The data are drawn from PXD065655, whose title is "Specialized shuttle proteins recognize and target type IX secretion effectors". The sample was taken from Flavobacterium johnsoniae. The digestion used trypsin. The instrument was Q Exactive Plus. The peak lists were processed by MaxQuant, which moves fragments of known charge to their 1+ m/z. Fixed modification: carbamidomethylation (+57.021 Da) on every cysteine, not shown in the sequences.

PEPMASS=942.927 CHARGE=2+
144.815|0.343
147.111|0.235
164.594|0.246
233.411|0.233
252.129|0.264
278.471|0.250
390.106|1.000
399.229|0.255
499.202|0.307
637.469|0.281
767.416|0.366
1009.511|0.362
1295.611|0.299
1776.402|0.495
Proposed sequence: NCDLSNATFAECILEK
Match probability: 0.90
Not ruled out: none in contention
Mods: only the fixed ones; Molecular formula: C78H125N21O29S2; Calculated monoisotopic mass: 1883.8393 Da; Share of listed intensity explained: 38%; Bond coverage: 4 of 15; From protein: Uncharacterized protein YjbI, contains pentapeptide repeats (SAMN05444388_103163, A0A1M5KRE9); Order not fixed by the main ion series: N1-D3, L4-S5, N6-T8, F9-E15
Assigned peaks:
* 147.111 = y1
* 390.106 = b3
* 1009.511 = y8
* 1295.611 = y11